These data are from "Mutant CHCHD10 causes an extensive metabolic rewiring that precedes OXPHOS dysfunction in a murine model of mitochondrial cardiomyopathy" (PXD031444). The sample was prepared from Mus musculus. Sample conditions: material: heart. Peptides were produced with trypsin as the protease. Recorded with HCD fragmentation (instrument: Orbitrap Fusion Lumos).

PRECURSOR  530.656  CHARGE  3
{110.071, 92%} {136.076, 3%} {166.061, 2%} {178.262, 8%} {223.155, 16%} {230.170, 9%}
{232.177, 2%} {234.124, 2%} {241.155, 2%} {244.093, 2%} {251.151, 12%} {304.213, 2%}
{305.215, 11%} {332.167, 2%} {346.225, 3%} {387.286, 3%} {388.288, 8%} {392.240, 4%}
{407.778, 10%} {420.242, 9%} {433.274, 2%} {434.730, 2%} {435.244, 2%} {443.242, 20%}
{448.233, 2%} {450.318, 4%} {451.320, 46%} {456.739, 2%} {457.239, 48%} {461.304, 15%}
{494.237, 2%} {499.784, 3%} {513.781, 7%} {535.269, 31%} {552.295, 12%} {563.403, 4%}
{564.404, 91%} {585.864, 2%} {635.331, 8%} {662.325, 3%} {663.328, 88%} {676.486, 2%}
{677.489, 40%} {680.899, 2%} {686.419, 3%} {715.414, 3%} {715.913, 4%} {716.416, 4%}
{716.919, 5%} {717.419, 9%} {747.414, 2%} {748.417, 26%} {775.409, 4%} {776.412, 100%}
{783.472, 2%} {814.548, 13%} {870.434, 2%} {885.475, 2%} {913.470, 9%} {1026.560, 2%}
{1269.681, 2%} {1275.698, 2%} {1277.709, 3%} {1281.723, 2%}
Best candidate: [TMTpro]-DDQIHILK[TMTpro]
Reliability: 0.99
Other candidates: -
Molecular formula: C59[13C]14H122N14[15N]4O20; Share of listed intensity explained: 80%; Cleavages seen: 7 of 7; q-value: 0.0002; Protein: Polyunsaturated fatty acid 5-lipoxygenase (Alox5, P48999); Position in protein: 122-129; Neutral mass: 1588.946 Da; Stretches of unproven order: none
Explained peaks: 776.412 = b(4); 110.071 = immonium H; 564.404 = y(2); 663.328 = b(3); 457.239 = b(5)++; 451.320 = y(1); 677.489 = y(3); 535.269 = b(2); 748.417 = a(4); 223.155 = int IH-CO; 814.548 = y(4); 251.151 = int IH; 305.215 = whole tag; 407.778 = y(4)++; 913.470 = b(5); 420.242 = b(1); 635.331 = a(3); 513.781 = b(6)++; 1026.560 = b(6); 885.475 = a(5); 244.093 = int DQ; 494.237 = int DQIH; 448.233 = b(5)-H2O++; 585.864 = y(7)++